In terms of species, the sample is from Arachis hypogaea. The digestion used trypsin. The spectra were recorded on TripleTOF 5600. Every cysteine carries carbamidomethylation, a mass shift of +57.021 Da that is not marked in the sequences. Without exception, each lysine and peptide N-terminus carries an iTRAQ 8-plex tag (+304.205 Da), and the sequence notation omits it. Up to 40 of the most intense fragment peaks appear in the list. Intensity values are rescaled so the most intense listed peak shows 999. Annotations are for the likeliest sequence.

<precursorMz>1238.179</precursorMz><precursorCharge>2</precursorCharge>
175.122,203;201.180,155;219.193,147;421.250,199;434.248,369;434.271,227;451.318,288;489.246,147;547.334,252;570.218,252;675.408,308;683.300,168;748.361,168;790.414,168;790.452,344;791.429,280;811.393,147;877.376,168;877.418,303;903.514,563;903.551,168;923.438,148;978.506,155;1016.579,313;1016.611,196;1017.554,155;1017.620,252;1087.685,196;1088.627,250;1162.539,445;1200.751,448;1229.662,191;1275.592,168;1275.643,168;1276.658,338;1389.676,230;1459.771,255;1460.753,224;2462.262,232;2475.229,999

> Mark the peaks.
| m/z | ion |
|---|---|
| 175.122 | y1 |
| 748.361 | y6 |
| 877.376 | y7 |
| 1162.539 | y10 |
| 1275.592 | y11 |
| 434.248 | b1 |
| 547.334 | b2 |
| 675.408 | b3 |
| 790.414 | b4 |
| 903.514 | b5 |
| 1016.579 | b6 |
| 1229.662 | prec-17(2+) |

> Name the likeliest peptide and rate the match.
ELQDIIAILGLDELSEEDR (0.99)